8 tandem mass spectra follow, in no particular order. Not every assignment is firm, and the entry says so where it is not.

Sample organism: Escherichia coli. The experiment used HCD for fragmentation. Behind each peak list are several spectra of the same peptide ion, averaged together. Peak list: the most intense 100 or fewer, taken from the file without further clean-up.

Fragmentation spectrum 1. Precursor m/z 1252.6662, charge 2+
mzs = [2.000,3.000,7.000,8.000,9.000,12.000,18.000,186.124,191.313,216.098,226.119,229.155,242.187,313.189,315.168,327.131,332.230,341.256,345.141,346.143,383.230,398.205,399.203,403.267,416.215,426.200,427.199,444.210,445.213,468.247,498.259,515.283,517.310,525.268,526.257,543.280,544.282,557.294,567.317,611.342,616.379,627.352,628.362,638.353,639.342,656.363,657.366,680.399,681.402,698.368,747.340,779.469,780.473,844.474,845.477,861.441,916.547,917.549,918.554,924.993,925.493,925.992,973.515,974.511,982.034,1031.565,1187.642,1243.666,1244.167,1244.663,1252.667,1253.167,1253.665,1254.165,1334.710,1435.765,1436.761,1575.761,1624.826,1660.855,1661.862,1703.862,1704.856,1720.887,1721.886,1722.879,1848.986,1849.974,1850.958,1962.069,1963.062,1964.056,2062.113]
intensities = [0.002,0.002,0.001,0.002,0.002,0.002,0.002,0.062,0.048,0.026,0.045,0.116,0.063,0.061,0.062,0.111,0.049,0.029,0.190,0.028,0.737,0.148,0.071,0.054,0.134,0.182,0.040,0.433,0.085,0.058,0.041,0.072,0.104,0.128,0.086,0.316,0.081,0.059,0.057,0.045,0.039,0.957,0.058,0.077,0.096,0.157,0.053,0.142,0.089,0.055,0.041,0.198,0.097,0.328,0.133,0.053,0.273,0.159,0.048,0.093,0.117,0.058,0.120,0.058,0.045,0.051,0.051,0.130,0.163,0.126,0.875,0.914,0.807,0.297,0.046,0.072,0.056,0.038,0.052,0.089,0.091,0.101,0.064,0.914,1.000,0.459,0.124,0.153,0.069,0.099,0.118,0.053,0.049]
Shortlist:
- ETNVVLKPGMTFTIEPMVNAGKK	firm
Chemical formula: C111H186N28O33S2
Backbone bonds with an ion: 14 of 22
Peak annotations: 1721.886 is y16 13C; 1253.167 is p++ 13C; 1720.887 is y16; 1252.667 is p++; 1253.665 is p++ 13C2; 1722.879 is y16 13C2; 444.210 is b4; 844.474 is y8; 543.280 is b5; 1254.165 is p++ 13C3; 345.141 is b3; 426.200 is b4-H2O; 1244.167 is p-H2O++ 13C; 656.363 is b6; 1849.974 is y17 13C; 416.215 is a4; 845.477 is y8 13C; 1243.666 is p-H2O++; 525.268 is b5-H2O; 1244.663 is p-H2O++ 13C2; 1848.986 is y17; 973.515 is y9; 1963.062 is y18 13C; 925.493 is y17++ 13C; 327.131 is b3-H2O; 517.310 is y5; 1703.862 is y16-NH3; 1962.069 is y18; 639.342 is b6-NH3; 924.993 is y17++; 1661.862 is b15 13C; 1660.855 is b15; 526.257 is b5-NH3; 445.213 is b4 13C; 544.282 is b5 13C; 638.353 is b6-H2O; 1435.765 is y13; 515.283 is a5; 1850.958 is y17 13C2; 1704.856 is y16-NH3 13C; 242.187 is int. LK; 186.124 is int. GK; 315.168 is int. TNV; 313.189 is int. NVV; 974.511 is y9 13C; 925.992 is y17++ 13C2; 628.362 is a6; 1436.761 is y13 13C; 403.267 is y4; 657.366 is b6 13C; 1964.056 is y18 13C2; 1187.642 is y11; 332.230 is y3; 1334.710 is y12; 427.199 is b4-H2O 13C; 616.379 is y6; 341.256 is int. VLK; 346.143 is b3 13C; 216.098 is int. TN

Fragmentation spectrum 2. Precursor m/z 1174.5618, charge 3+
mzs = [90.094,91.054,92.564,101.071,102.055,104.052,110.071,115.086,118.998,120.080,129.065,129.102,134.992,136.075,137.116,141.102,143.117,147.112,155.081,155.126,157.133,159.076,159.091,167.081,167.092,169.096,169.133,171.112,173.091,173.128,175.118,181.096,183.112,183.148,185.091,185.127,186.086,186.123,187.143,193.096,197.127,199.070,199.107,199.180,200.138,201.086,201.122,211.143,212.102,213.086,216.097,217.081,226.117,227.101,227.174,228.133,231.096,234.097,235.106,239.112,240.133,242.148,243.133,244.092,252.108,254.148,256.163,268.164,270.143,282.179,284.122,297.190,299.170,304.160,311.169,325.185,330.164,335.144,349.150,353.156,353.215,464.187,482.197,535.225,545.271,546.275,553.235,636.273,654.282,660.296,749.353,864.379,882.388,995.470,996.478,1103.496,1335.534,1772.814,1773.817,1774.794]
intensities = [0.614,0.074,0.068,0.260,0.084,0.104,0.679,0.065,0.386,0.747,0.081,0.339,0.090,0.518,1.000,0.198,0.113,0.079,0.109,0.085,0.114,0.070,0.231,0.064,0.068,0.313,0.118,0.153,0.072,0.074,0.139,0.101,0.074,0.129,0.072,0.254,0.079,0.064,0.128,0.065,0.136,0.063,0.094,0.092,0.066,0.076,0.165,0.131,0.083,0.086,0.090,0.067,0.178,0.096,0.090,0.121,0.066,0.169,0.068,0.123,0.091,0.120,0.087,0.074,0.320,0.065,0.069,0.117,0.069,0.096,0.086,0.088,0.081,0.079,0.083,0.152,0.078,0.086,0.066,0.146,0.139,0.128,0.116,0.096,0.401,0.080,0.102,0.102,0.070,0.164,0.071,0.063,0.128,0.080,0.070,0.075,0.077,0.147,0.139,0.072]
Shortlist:
- GGHTEATIDLMTLAGFKPAGVLCELTNDDGTM(ox)AR	tentative
- GGHTEATIDLM(ox)TLAGFKPAGVLCELTNDDGTMAR	speculative
Same sequence; the site is what is uncertain.
Peak annotations (first sequence): 120.080 is F immonium; 110.071 is H immonium; 252.108 is b3; 226.117 is int. PAG; 234.097 is b3-H2O; 325.185 is int. PAGV; 353.156 is b4; 175.118 is y1; 464.187 is b5-H2O; 882.388 is b9; 239.112 is y4-NH3++; 228.133 is int. AGV; 242.148 is int. LAG; 482.197 is b5; 104.052 is M immonium; 636.273 is b7-H2O; 553.235 is b6; 535.225 is b6-H2O; 297.190 is int. KPA; 335.144 is b4-H2O; 102.055 is E immonium; 995.470 is b10; 330.164 is int. TID; 749.353 is b8-H2O; 996.478 is b10 13C; 654.282 is b7; 864.379 is b9-H2O

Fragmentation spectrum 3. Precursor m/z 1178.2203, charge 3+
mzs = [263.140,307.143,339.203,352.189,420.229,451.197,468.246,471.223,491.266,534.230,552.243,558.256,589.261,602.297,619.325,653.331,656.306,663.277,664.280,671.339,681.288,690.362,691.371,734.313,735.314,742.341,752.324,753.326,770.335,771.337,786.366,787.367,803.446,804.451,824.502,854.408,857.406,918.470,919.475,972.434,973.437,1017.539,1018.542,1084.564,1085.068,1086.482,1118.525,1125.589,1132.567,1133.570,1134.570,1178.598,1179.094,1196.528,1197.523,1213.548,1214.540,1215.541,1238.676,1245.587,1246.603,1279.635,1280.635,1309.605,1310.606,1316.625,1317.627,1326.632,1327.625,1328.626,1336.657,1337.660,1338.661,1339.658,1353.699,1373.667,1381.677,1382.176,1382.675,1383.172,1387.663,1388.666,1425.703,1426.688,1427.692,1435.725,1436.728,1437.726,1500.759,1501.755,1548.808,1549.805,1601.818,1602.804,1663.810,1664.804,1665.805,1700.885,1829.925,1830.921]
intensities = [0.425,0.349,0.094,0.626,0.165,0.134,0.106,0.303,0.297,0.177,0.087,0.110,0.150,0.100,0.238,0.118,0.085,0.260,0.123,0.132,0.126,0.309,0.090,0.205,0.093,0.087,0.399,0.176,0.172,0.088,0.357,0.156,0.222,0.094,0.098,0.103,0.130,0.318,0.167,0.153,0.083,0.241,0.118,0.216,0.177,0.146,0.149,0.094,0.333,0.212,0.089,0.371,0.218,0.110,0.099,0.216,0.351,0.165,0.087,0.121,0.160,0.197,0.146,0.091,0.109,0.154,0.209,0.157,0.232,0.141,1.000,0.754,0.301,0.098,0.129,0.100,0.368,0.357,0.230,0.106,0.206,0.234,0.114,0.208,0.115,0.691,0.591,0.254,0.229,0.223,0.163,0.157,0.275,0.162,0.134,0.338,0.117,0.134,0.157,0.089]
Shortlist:
- FATEASYPPFESIDAN(deam)N(deam)QIVGFDVDLAQALC(cam)K	firm
Chemical formula: C158H234N36O54S
Backbone bonds with an ion: 14 of 31
Peak annotations: 1336.657 is y12; 1337.660 is y12 13C; 1435.725 is y13; 1436.728 is y13 13C; 752.324 is b7-H2O; 307.143 is y2; 1132.567 is y10; 918.470 is y8; 690.362 is y6; 471.223 is int. PPFE; 1338.661 is y12 13C2; 491.266 is y4; 1437.726 is y13 13C2; 1017.539 is y9; 619.325 is y5; 803.446 is y7; 1133.570 is y10 13C; 1279.635 is y11; 753.326 is b7-H2O 13C; 770.335 is b7; 919.475 is y8 13C; 420.229 is y3; 1548.808 is y14; 1549.805 is y14 13C; 589.261 is b6-H2O; 1280.635 is y11 13C; 671.339 is int. PPFESI; 1018.542 is y9 13C; 558.256 is int. PPFES; 602.297 is y5-NH3; 1339.658 is y12 13C3; 804.451 is y7 13C; 691.371 is y6 13C; 1134.570 is y10 13C2; 771.337 is b7 13C; 742.341 is a7

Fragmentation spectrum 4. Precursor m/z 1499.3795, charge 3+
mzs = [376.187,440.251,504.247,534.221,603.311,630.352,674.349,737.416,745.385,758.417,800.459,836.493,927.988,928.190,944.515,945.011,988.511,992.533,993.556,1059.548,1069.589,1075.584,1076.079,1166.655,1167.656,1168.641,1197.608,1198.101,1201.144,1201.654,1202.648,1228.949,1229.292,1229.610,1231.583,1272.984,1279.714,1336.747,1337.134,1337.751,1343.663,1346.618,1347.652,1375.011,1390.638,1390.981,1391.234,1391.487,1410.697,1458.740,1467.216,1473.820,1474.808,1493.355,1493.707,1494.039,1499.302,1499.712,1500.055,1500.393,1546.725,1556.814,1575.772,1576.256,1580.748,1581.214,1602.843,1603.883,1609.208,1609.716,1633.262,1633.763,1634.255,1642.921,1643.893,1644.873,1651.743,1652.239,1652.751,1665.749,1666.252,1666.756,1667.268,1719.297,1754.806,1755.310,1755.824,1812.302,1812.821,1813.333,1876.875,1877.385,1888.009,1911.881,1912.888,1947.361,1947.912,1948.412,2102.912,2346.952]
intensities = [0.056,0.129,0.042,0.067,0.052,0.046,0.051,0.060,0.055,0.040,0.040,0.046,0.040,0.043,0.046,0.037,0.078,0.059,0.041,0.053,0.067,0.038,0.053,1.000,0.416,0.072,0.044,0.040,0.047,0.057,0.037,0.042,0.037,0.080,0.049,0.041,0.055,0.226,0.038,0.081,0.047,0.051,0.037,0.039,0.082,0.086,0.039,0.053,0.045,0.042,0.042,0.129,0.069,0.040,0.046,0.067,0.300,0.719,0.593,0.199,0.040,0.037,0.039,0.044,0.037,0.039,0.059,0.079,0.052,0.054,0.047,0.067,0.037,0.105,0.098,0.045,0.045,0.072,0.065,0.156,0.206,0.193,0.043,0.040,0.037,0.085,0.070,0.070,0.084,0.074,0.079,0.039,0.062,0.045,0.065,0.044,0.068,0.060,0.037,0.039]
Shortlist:
- FLDQVAAKDAGDDEAMFYDEDYVTALEHGLPPTAGLGIGIDR	firm
Chemical formula: C199H299N49O68S
Backbone bonds with an ion: 22 of 41
Peak annotations: 1166.655 is y12; 1167.656 is y12 13C; 1336.747 is y14; 1666.252 is b30++ 13C; 1666.756 is b30++ 13C2; 1665.749 is b30++; 440.251 is int. PTAGL; 1473.820 is y15; 1755.310 is y33++ 13C; 1812.821 is y34++ 13C; 1337.751 is y14 13C; 988.511 is b9; 1813.333 is y34++ 13C2; 1168.641 is y12 13C2; 1812.302 is y34++; 1755.824 is y33++ 13C2; 1474.808 is y15 13C; 1494.039 is p-H2O+++ 13C2; 1069.589 is y11; 1633.763 is y30++ 13C; 1888.009 is y19; 737.416 is y15++; 1602.843 is y16; 376.187 is b3; 1279.714 is y13; 745.385 is b7; 1609.716 is b29++ 13C; 1076.079 is y21++ 13C; 1059.548 is b10; 603.311 is b5; 1609.208 is b29++; 674.349 is b6; 1346.618 is b13; 1231.583 is b12; 1633.262 is y30++; 944.515 is y19++; 630.352 is y6; 1493.707 is p-H2O+++ 13C; 1911.881 is y36++; 1947.361 is y37++; 1197.608 is y23++; 1576.256 is y29++ 13C; 1667.268 is b30++ 13C3; 1467.216 is y27-NH3++; 504.247 is b4; 1493.355 is p-H2O+++; 1198.101 is y23++ 13C; 800.459 is y8; 1546.725 is b15; 1719.297 is y32++; 2346.952 is b21; 1575.772 is y29++; 1075.584 is y21++; 2102.912 is b19; 945.011 is y19++ 13C; 1634.255 is y30++ 13C2; 1754.806 is y33++

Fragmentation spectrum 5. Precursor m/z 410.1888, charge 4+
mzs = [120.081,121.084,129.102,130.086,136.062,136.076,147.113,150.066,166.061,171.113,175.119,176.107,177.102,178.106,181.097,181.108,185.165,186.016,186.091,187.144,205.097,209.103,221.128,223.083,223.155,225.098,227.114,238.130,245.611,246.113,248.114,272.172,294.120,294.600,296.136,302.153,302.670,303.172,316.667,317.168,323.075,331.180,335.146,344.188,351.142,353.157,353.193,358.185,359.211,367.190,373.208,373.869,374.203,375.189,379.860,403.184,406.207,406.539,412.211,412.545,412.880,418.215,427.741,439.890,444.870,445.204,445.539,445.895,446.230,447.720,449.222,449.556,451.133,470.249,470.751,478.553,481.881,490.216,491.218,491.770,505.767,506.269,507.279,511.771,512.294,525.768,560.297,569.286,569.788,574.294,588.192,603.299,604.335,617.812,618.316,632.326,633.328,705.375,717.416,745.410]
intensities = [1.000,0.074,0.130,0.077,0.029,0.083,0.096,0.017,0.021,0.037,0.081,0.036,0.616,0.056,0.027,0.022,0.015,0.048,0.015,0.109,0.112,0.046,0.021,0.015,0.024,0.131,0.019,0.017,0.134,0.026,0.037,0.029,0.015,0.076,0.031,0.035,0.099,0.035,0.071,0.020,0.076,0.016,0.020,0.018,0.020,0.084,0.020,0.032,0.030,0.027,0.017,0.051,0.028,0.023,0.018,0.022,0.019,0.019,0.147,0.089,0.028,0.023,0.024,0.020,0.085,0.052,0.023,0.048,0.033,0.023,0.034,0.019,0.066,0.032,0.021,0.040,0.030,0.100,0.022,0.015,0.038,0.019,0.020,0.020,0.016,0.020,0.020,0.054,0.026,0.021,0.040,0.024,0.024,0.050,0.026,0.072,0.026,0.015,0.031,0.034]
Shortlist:
- GFTPSRPGHLHGAHS(ph)	firm
Chemical formula: C68H101N24O22P
Backbone bonds with an ion: 7 of 14
Peak annotations: 120.081 is F immonium; 177.102 is a2; 245.611 is y5-H3PO4++; 225.098 is y2-H3PO4; 205.097 is b2; 444.870 is y12+++; 353.157 is y4-H3PO4; 294.600 is y5++; 323.075 is y2; 121.084 is F immonium 13C; 632.326 is int. PSRPGH; 451.133 is y4; 178.106 is a2 13C; 569.286 is y11-H3PO4++; 445.204 is y12+++ 13C; 617.812 is y12-H3PO4++; 186.016 is y1; 209.103 is int. AH; 478.553 is y13+++; 588.192 is y5; 302.153 is y6-H3PO4++; 296.136 is y3-H3PO4; 618.316 is y12-H3PO4++ 13C; 633.328 is int. PSRPGH 13C; 569.788 is y11-H3PO4++ 13C; 246.113 is y5-H3PO4++ 13C; 603.299 is y6-H3PO4; 447.720 is y9-H3PO4++; 445.539 is y12+++ 13C2; 181.108 is int. AH-CO; 403.184 is int. HGAH; 351.142 is y6++

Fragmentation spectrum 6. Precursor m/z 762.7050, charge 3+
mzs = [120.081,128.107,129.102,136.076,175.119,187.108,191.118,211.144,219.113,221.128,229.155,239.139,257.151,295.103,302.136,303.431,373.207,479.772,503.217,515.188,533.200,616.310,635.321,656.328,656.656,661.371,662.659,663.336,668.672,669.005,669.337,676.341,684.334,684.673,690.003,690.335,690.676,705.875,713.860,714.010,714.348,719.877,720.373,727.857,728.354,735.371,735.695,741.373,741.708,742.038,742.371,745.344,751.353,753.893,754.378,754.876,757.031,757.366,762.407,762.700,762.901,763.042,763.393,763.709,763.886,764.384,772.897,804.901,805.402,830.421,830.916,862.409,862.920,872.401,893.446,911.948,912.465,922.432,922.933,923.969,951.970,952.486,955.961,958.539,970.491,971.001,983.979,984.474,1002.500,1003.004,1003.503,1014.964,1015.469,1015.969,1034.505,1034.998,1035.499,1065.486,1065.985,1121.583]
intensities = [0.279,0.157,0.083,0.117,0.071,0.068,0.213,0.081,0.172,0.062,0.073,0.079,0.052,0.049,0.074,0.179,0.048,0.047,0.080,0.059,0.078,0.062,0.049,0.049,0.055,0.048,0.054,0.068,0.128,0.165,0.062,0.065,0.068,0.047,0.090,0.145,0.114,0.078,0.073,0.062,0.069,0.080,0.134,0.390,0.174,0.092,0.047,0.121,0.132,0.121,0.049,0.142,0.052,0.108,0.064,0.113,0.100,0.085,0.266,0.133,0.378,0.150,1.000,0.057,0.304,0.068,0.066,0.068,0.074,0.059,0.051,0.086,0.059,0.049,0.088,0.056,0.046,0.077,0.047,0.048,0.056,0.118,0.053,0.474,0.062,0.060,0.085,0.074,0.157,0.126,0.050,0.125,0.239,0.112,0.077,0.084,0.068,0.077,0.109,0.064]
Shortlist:
- FATGSVDHTLLTGVDFM(ox)RM(ox)R	good
Chemical formula: C98H156N28O31S2
Backbone bonds with an ion: 6 of 19
Peak annotations: 727.857 is y12-NH3++; 120.081 is F immonium; 191.118 is a2; 728.354 is y12-NH3++ 13C; 219.113 is b2; 1002.500 is y18-CH4SO++; 763.042 is p+++ 13C; 690.335 is y18+++ 13C; 762.700 is p+++; 741.708 is p-CH4SO+++ 13C; 1003.004 is y18-CH4SO++ 13C; 742.038 is p-CH4SO+++ 13C2; 741.373 is p-CH4SO+++; 952.486 is y17-CH4SO++ 13C; 690.676 is y18+++ 13C2; 757.031 is p-NH3+++; 690.003 is y18+++; 862.409 is y14++; 757.366 is p-NH3+++ 13C; 983.979 is y17++; 1034.998 is y18++ 13C; 1034.505 is y18++; 805.402 is y13++ 13C; 302.136 is int. SVD; 984.474 is y17++ 13C; 175.119 is y1; 804.901 is y13++; 1035.499 is y18++ 13C2; 772.897 is y13-CH4SO++; 830.421 is y14-CH4SO++; 862.920 is y14++ 13C; 951.970 is y17-CH4SO++; 911.948 is y15++; 656.656 is y17+++ 13C; 830.916 is y14-CH4SO++ 13C; 1003.503 is y18-CH4SO++ 13C2; 656.328 is y17+++; 742.371 is p-CH4SO+++ 13C3; 912.465 is y15++ 13C

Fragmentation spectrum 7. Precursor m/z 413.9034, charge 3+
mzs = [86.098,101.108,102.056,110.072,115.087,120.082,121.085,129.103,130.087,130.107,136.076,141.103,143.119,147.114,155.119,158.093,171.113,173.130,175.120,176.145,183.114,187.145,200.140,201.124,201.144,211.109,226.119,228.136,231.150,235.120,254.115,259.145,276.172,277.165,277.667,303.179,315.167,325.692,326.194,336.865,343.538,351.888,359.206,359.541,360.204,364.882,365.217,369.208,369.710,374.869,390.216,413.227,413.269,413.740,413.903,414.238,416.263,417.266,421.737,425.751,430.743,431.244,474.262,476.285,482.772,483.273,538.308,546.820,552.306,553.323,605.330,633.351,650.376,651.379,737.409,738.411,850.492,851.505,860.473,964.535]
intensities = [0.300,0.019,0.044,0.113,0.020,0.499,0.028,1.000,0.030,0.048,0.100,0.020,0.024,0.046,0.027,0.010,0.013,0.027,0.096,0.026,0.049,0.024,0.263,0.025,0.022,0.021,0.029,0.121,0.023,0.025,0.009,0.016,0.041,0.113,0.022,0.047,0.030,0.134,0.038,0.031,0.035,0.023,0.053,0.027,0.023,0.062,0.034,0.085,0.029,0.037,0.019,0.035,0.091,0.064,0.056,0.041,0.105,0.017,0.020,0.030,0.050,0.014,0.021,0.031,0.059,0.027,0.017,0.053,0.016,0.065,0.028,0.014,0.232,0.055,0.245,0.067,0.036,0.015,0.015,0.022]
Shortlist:
- FKNISPHLQR	firm
Chemical formula: C56H90N18O14
Backbone bonds with an ion: 9 of 9
Peak annotations: 120.082 is F immonium; 86.098 is L/I immonium; 200.140 is int. NI-CO; 737.409 is y6; 650.376 is y5; 325.692 is y5++; 228.136 is int. NI; 110.072 is H immonium; 277.165 is y4++; 416.263 is y3; 175.120 is y1; 369.208 is y6++; 738.411 is y6 13C; 553.323 is y4; 364.882 is y9+++; 482.772 is y8++; 413.903 is p+++; 651.379 is y5 13C; 546.820 is y9++; 183.114 is int. IS-H2O; 303.179 is y2; 276.172 is b2; 414.238 is p+++ 13C; 326.194 is y5++ 13C; 850.492 is y7; 365.217 is y9+++ 13C; 425.751 is y7++; 315.167 is int. NIS; 369.710 is y6++ 13C; 121.085 is F immonium 13C; 483.273 is y8++ 13C; 173.130 is int. IS-CO; 201.124 is int. IS; 235.120 is int. PH; 360.204 is y6-H2O++; 964.535 is y8; 201.144 is int. NI-CO 13C; 277.667 is y4++ 13C; 474.262 is y8-NH3++; 101.108 is K immonium; 390.216 is b3; 417.266 is y3 13C; 538.308 is y9-NH3++; 259.145 is b2-NH3; 851.505 is y7 13C; 633.351 is y5-NH3; 158.093 is y1-NH3

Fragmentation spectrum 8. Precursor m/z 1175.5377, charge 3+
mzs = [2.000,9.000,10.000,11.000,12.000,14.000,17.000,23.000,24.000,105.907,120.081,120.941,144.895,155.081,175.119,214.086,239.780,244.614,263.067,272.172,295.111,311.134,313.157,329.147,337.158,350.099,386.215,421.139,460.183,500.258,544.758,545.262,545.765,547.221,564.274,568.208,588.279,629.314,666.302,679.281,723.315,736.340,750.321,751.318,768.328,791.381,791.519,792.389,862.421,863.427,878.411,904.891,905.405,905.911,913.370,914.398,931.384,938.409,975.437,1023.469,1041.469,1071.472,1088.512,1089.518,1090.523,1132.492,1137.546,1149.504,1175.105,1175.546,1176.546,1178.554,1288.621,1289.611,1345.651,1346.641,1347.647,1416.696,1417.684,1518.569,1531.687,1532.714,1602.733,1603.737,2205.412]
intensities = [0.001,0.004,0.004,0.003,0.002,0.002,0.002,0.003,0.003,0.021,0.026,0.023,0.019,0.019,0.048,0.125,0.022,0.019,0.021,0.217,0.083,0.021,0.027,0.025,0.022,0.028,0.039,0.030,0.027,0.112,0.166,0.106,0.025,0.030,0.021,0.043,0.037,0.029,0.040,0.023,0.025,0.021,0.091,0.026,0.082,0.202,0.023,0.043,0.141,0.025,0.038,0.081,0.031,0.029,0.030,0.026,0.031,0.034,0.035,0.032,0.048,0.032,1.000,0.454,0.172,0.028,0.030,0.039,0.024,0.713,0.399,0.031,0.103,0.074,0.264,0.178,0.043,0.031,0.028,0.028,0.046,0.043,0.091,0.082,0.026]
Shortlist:
- FM(ox)SDASIYAFLSMEQ(deam)AIADAGLSPEAYQNNPR	firm
Chemical formula: C154H230N38O53S2
Backbone bonds with an ion: 18 of 31
Peak annotations: 1088.512 is y9; 1175.546 is p+++; 1089.518 is y9 13C; 1345.651 is y12; 272.172 is y2; 791.381 is y6; 1346.641 is y12 13C; 1090.523 is y9 13C2; 544.758 is y9++; 862.421 is y7; 500.258 is y4; 545.262 is y9++ 13C; 1288.621 is y11; 1602.733 is y15; 750.321 is b7-H2O; 295.111 is b2; 768.328 is b7; 1603.737 is y15 13C; 1289.611 is y11 13C; 175.119 is y1; 1531.687 is y14; 1532.714 is y14 13C; 1347.647 is y12 13C2; 568.208 is b5; 792.389 is y6 13C; 386.215 is y3; 1149.504 is b10; 588.279 is y10++; 1071.472 is y9-NH3; 931.384 is b8; 1416.696 is y13; 421.139 is int. M(ox)SDA; 913.370 is b8-H2O; 1417.684 is y13 13C; 350.099 is int. M(ox)SD; 751.318 is b7-H2O 13C; 120.081 is F immonium; 863.427 is y7 13C; 545.765 is y9++ 13C2